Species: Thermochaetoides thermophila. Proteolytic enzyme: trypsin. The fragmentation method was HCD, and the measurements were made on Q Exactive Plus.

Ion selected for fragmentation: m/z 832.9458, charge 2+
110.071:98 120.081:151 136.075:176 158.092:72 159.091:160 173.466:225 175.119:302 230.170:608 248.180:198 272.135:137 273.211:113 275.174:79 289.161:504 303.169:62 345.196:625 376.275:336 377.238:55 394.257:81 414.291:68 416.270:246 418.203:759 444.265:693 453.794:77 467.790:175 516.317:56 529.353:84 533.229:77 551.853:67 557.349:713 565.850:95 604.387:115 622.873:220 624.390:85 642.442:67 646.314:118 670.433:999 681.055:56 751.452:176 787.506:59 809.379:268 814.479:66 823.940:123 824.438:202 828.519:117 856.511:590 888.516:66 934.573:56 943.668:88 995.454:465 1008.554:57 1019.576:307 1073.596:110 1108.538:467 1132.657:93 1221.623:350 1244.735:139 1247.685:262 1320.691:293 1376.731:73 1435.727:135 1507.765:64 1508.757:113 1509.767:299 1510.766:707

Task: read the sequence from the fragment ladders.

The neutral mass calculated from the precursor m/z 832.9458 and charge 2+ is 1663.877 Da.

The y series is read from the C-terminus and starts from water plus a proton (19.018):
y1 175.119: +156.101 = R
y2 289.161: +114.042 = N
y3 418.203: +129.042 = E
y4 533.229: +115.026 = D
y5 646.314: +113.085 = L/I
y6 809.379: +163.065 = Y
y7 995.454: +186.075 = W
y8 1108.538: +113.084 = L/I
y9 1221.623: +113.085 = L/I
y10 1320.691: +99.068 = V
Remainder from the last y ion to MH+: 344.19 = D with the terminal +229.16

Series: b; read from: N-terminus; start: a proton (1.007):
b1 345.196: +344.189 = D with the terminal +229.16
b2 444.265: +99.069 = V
b3 557.349: +113.084 = L/I
b4 670.433: +113.084 = L/I
b5 856.511: +186.078 = W
b6 1019.576: +163.065 = Y
b7 1132.657: +113.081 = L/I
b8 1247.685: +115.028 = D
b9 1376.731: +129.046 = E
From the last b ion to the whole peptide (MH+, less water): 270.14 = maybe N + R; order not shown

Match = [TMT6plex]-DVILWYLDENR, mass (calc.) = 1663.877 Da. Caveat: nothing in these steps tells L from I.

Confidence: almost certain, 99%
Assignments:
136.075,immonium Y
158.092,y_1-NH3
159.091,immonium W
175.119,y_1
230.170,intact tag
272.135,y_2-NH3
289.161,y_2
345.196,b_1
416.270,a_2
418.203,y_3
444.265,b_2
529.353,a_3
533.229,y_4
557.349,b_3
642.442,a_4
646.314,y_5
670.433,b_4
809.379,y_6
823.940,p-H2O(2+)
824.438,p-NH3(2+)
828.519,a_5
856.511,b_5
995.454,y_7
1019.576,b_6
1108.538,y_8
1132.657,b_7
1221.623,y_9
1247.685,b_8
1320.691,y_10
1376.731,b_9